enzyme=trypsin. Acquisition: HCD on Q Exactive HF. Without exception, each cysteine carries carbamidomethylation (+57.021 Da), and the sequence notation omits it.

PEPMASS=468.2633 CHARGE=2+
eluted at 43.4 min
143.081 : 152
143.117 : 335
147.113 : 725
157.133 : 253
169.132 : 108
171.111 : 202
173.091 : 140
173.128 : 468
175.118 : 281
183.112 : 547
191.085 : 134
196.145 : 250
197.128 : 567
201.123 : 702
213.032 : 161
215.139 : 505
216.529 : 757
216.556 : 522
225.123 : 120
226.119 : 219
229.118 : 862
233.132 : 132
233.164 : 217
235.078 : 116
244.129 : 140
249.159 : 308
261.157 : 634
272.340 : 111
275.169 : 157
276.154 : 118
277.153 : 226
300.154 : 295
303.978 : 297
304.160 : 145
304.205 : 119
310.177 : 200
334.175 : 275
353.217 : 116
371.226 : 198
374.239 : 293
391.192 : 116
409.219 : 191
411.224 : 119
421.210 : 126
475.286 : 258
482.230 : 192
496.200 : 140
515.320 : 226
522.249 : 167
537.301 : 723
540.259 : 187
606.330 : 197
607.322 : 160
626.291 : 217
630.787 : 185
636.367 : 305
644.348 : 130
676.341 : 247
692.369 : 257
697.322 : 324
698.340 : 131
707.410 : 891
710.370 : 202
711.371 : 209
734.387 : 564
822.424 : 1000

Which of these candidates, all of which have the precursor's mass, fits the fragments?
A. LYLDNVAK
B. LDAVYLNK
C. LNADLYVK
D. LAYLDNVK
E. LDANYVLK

B.

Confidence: near certain
What each peak is: 147.113 y1 | 261.157 y2 | 374.239 y3 | 537.301 y4 | 636.367 y5 | 707.410 y6 | 822.424 y7 | 229.118 b2 | 300.154 b3 | 244.129 y2-NH3 | 310.177 y5-NH3²⁺ | 201.123 a2 | 334.175 AVY internal